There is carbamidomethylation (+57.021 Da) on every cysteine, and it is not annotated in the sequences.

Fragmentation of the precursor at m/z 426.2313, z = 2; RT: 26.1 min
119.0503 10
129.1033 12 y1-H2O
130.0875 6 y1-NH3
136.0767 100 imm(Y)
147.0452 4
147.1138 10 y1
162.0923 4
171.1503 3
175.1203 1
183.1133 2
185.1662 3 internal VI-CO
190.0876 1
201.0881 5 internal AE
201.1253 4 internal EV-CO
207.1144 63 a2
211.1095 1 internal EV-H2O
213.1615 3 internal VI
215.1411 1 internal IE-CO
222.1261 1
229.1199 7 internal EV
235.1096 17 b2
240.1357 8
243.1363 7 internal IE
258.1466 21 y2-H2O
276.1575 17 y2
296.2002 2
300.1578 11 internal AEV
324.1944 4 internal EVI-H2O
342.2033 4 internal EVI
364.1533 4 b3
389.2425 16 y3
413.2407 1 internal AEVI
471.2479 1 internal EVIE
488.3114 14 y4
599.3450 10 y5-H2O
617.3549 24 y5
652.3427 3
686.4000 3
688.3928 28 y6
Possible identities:
1. YAEVIEK, almost certain
Mods: none
Matched intensity: 90%
Bonds covered: 6 of 6
Organism: Homo sapiens
Order taken from the database: none

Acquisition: The material is from Homo sapiens. Enzymatic digestion was performed using trypsin. The peptide ions were fragmented by HCD.